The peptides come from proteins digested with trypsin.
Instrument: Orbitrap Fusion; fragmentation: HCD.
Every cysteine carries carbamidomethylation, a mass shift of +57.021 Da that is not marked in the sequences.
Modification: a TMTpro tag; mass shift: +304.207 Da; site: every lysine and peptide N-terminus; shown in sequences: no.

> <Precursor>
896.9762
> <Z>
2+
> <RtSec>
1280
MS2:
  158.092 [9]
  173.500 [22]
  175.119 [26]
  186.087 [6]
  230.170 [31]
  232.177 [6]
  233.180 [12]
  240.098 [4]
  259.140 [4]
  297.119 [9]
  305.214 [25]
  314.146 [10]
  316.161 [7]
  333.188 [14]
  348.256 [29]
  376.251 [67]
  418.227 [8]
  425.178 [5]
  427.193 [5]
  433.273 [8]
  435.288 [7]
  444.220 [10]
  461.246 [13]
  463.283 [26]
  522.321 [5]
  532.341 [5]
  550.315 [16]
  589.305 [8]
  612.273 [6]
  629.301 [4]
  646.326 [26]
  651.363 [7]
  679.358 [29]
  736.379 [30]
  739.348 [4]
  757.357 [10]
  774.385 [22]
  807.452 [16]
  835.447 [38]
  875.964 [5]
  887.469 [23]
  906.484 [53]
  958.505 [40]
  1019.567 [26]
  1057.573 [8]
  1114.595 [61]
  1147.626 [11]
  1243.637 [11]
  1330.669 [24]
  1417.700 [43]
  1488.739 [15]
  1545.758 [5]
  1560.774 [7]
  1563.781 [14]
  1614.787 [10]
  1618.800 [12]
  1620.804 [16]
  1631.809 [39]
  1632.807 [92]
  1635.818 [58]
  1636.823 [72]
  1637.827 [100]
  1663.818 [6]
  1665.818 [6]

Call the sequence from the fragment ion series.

At charge 2+, a precursor m/z of 896.9762 gives a neutral mass of 1791.938 Da.

y series (read from the C-terminus; start 19.018, water plus a proton):
y1 175.119: +156.101 = R
y3 333.188: +158.069 = perhaps A + S, or G + T (order unknown)
y4 461.246: +128.058 = Q
y5 589.305: +128.059 = Q
y6 646.326: +57.021 = G
y7 774.385: +128.059 = Q
y8 887.469: +113.084 = L/I
y9 958.505: +71.036 = A
y10 1057.573: +99.068 = V
y11 1114.595: +57.022 = G
y12 1243.637: +129.042 = E
y13 1330.669: +87.032 = S
y14 1417.700: +87.031 = S
Going from the last y ion to the whole peptide (MH+): 375.25 = A with the terminal +304.21

Reading from the N-terminal end, the b series starts at a proton (1.007):
b1 376.251: +375.244 = A with the terminal +304.21
b2 463.283: +87.032 = S
b3 550.315: +87.032 = S
b4 679.358: +129.043 = E
b5 736.379: +57.021 = G
b6 835.447: +99.068 = V
b7 906.484: +71.037 = A
b8 1019.567: +113.083 = L/I
b9 1147.626: +128.059 = Q

Putting the steps together: ASSEGVALQGQQ[158.069 Da]R. This is not a full sequence. Read L as L or I.

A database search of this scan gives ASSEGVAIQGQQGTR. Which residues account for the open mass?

158.069 Da is GT, whose residues add up to 158.069.
Whole peptide: calculated 1791.940 Da, measured 1791.938.

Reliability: almost certain
Fragment ions: y(1) +R at 175.119, y(3) +GT at 333.188, y(4) +Q at 461.246, y(5) +Q at 589.305, y(6) +G at 646.326, y(7) +Q at 774.385, y(8) +I at 887.469, y(9) +A at 958.505, y(10) +V at 1057.573, y(11) +G at 1114.595, y(12) +E at 1243.637, y(13) +S at 1330.669, y(14) +S at 1417.700, b(1) +A at 376.251, b(2) +S at 463.283, b(3) +S at 550.315, b(4) +E at 679.358, b(5) +G at 736.379, b(6) +V at 835.447, b(7) +A at 906.484, b(8) +I at 1019.567, b(9) +Q at 1147.626, y(1)-17 at 158.092, y(2)-17 at 259.140, y(3)-17 at 316.161, y(4)-17 at 444.220, y(6)-17 at 629.301, y(7)-17 at 757.357, a(1) at 348.256, a(2) at 435.288, a(3) at 522.321, a(4) at 651.363, a(6) at 807.452, int. QG at 186.087, int. QGQ at 314.146, tag ion at 305.214